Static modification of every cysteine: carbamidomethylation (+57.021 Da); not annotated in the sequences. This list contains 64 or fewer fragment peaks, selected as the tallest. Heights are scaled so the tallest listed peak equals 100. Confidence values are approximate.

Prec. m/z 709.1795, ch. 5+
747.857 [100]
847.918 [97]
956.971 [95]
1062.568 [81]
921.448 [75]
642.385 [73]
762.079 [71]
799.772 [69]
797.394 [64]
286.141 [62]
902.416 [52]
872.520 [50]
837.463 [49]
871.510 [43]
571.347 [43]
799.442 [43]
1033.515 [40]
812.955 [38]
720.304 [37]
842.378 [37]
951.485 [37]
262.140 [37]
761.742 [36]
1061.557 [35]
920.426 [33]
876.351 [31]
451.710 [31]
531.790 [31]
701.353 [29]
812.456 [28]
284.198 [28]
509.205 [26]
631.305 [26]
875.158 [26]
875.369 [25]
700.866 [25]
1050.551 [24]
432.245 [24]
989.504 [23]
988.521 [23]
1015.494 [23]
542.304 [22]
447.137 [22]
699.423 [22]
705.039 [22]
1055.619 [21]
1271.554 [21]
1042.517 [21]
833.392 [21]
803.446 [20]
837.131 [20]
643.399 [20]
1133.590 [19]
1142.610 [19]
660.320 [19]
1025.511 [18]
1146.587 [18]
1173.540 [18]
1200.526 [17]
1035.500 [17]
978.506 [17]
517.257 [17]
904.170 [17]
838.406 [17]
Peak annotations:
y5: 571.347
y9: 1055.619
y14(2+): 812.456
y17(2+) +SQH: 988.521
y18(3+) +H: 705.039
y20(3+) +GI: 761.742
y21(3+) +L: 799.442
y22(3+) +L: 837.131
b5: 509.205
b7 +PN: 720.304
b8 +L: 833.392
b9 +S: 920.426
b10 +L: 1033.515
b10(2+): 517.257
b11 +L: 1146.587
y14-H2O(2+): 803.446
y20-NH3(2+): 1133.590
b9-H2O: 902.416
b9-H2O(2+): 451.710
b10-H2O: 1015.494
b18-NH3(2+): 951.485
LLG internal: 284.198
y20(3+) M+1: 762.079
y21(3+) M+1: 799.772
y14(2+) M+1: 812.955
y22(3+) M+1: 837.463
Likeliest peptide: AQGHDPNLSLLLGIHSQHPETQLDLQKPDVIK
Estimated probability: 0.90
Other possibilities: none
Monoisotopic mass: 3540.8689 Da | Bond coverage: 12 of 31 | From protein: Isoform 2 of Centrosomal protein of 85 kDa (CEP85, Q6P2H3-2) | Position in protein: 695-726 | Species: Homo sapiens

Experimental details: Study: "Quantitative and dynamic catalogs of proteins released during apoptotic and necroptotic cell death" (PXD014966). Sample: Homo sapiens. The study maps proteins released by human myeloid cells undergoing TNF-induced apoptosis or necroptosis using label-free proteomics in time-course experiments. These runs are total proteomes of cells treated with vehicle, a caspase inhibitor, or TNF plus a SMAC mimetic for 1 to 7 hours. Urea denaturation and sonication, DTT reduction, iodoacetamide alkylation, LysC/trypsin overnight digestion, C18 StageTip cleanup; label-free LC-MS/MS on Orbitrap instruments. Experimental condition: time: 7 h; method: label-free. For digestion, trypsin was used. Fragmentation technique: HCD.